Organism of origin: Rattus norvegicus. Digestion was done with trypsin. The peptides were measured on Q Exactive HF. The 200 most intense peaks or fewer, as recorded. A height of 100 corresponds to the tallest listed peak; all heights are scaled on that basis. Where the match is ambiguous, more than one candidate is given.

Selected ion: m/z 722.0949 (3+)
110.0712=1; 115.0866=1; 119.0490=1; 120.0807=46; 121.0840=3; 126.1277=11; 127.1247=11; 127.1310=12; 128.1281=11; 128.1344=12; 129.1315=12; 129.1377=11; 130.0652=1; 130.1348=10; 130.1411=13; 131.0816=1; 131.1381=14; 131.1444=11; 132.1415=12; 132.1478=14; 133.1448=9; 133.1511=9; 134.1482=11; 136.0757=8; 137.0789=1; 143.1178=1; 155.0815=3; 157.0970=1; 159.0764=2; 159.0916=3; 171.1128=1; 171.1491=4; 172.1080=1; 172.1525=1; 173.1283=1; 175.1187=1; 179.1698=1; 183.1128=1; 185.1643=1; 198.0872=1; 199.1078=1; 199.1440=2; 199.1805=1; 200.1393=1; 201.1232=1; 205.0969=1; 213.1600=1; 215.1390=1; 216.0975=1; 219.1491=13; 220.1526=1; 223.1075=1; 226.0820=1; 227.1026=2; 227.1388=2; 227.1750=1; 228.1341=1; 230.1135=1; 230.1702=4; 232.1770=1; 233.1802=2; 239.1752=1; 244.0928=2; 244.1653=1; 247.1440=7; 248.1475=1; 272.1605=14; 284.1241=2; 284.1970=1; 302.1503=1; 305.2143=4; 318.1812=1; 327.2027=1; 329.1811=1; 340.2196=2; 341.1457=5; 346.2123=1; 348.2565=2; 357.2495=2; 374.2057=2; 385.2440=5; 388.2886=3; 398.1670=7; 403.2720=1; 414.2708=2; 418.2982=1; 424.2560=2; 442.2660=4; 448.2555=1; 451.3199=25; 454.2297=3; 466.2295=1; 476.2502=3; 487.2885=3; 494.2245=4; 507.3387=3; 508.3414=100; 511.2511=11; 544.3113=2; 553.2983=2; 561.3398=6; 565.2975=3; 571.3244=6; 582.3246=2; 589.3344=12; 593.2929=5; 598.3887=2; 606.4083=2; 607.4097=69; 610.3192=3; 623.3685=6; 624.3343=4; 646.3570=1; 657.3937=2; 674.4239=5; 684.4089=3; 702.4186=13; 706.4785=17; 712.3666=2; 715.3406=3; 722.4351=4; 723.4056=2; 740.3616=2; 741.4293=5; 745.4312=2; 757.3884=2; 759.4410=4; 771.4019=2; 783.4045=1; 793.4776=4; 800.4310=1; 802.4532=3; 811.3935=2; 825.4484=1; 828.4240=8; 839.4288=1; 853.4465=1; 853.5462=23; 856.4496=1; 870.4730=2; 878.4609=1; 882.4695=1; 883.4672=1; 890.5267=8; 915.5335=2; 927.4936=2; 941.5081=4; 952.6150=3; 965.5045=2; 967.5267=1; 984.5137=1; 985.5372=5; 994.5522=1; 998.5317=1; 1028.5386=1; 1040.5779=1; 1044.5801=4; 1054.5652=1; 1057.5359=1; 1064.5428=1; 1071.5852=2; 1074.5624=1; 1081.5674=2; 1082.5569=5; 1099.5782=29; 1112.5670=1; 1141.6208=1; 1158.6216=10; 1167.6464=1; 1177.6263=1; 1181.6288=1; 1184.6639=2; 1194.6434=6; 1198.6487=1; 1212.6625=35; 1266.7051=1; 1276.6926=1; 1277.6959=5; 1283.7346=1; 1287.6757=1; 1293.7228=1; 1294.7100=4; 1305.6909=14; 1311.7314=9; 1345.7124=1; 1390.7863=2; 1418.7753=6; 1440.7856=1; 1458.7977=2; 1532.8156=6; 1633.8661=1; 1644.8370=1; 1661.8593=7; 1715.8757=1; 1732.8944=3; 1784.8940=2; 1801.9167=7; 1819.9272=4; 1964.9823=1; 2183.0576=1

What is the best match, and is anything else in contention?
TGLLGFIGPENLVFVVGK[TMTpro]
P(correct): 99%
Runners-up: none in contention

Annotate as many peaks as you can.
{"120.08": "F immonium", "121.08": "F immonium M+1", "126.13": "reporter ion", "127.12": "reporter ion", "127.13": "reporter ion", "128.13": "reporter ion", "128.13": "reporter ion", "129.13": "reporter ion", "129.14": "reporter ion", "130.13": "reporter ion", "130.14": "reporter ion", "131.14": "reporter ion", "131.14": "reporter ion", "132.14": "reporter ion", "132.15": "reporter ion", "133.14": "reporter ion", "133.15": "reporter ion", "134.15": "reporter ion", "143.12": "internal-GL-CO", "155.08": "internal-GP", "157.10": "internal-VG", "159.08": "b2", "171.11": "internal-GL", "171.15": "internal-VV-CO", "172.15": "internal-VV-CO M+1", "185.16": "internal-LV-CO", "199.11": "internal-PE-CO", "199.14": "internal-VV", "199.18": "internal-LL-CO", "200.14": "internal-NL-CO", "205.10": "internal-GF", "213.16": "internal-LV", "216.10": "internal-EN-CO", "219.15": "internal-VF-CO", "220.15": "internal-VF-CO M+1", "226.08": "internal-EN-H2O", "227.10": "internal-PE", "227.18": "internal-LL", "228.13": "internal-NL", "244.09": "internal-EN", "244.17": "a3", "247.14": "internal-VF", "248.15": "internal-VF M+1", "272.16": "b3", "284.12": "internal-GPE", "284.20": "internal-GLL", "305.21": "cleaved tag", "318.18": "internal-LGF", "327.20": "internal-NLV", "341.15": "internal-PEN", "346.21": "internal-VFV", "357.25": "a4", "385.24": "b4", "398.17": "internal-GPEN", "414.27": "a5", "424.26": "b5-H2O", "442.27": "b5", "451.32": "y1", "454.23": "internal-PENL", "508.34": "y2", "553.30": "internal-PENLV", "561.34": "a6", "571.32": "b6-H2O", "589.33": "b6", "607.41": "y3", "674.42": "a7", "684.41": "b7-H2O", "702.42": "b7", "706.48": "y4", "741.43": "b8-H2O", "759.44": "b8", "853.55": "y5", "890.53": "y14^2+", "952.62": "y6", "967.53": "b10-H2O", "985.54": "b10", "1071.59": "a11", "1081.57": "b11-H2O", "1082.56": "b11-NH3", "1099.58": "b11", "1184.66": "a12", "1194.64": "b12-H2O", "1212.66": "b12", "1283.73": "a13", "1293.72": "b13-H2O", "1294.71": "b13-NH3", "1311.73": "b13", "1440.79": "b14-H2O", "1458.80": "b14"}

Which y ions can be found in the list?
y1, y2, y3, y4, y5, y6 and y14.